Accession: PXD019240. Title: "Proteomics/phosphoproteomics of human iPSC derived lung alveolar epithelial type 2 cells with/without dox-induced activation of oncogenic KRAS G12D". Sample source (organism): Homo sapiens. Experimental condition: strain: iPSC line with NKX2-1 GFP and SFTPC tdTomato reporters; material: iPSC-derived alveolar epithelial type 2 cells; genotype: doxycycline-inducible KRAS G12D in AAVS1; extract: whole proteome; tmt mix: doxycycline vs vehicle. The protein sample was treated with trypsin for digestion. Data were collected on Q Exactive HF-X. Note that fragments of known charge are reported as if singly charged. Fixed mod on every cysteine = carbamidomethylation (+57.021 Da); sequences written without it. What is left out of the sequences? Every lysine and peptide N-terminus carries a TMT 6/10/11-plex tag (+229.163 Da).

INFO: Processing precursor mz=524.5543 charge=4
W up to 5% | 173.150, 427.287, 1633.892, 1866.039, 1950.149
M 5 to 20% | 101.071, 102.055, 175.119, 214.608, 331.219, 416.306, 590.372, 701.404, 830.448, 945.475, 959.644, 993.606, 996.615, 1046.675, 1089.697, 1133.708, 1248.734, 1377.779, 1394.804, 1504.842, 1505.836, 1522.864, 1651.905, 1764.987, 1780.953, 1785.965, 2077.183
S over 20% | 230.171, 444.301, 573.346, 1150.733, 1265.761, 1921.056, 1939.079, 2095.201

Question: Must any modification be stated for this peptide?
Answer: No, none.

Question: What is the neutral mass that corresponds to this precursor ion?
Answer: Take the m/z, subtract 1.00728, multiply what remains by 4, and you get 2094.188 Da.

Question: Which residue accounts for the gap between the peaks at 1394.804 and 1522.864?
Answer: For a gap of 128.060, the match is glutamine (Q), with residue mass 128.059.

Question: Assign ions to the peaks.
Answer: 175.119 is y1 +R | 1150.733 is y6 | 1265.761 is y7 +D | 1394.804 is y8 +E | 1522.864 is y9 +Q | 1651.905 is y10 +E | 1764.987 is y11 +L | 331.219 is b1 +T | 444.301 is b2 +L | 573.346 is b3 +E | 701.404 is b4 +Q | 830.448 is b5 +E | 945.475 is b6 +D | 959.644 is y4-NH3 | 1046.675 is y5-NH3 | 1133.708 is y6-NH3 | 1248.734 is y7-NH3 | 1377.779 is y8-NH3 | 1504.842 is y9-H2O | 1505.836 is y9-NH3 | 1633.892 is y10-H2O | 416.306 is a2 | 2095.201 is parent | 101.071 is imm(Q) | 102.055 is imm(E) | 230.171 is whole tag

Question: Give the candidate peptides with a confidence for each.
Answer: TLEQEDSSSKKR, probability 99%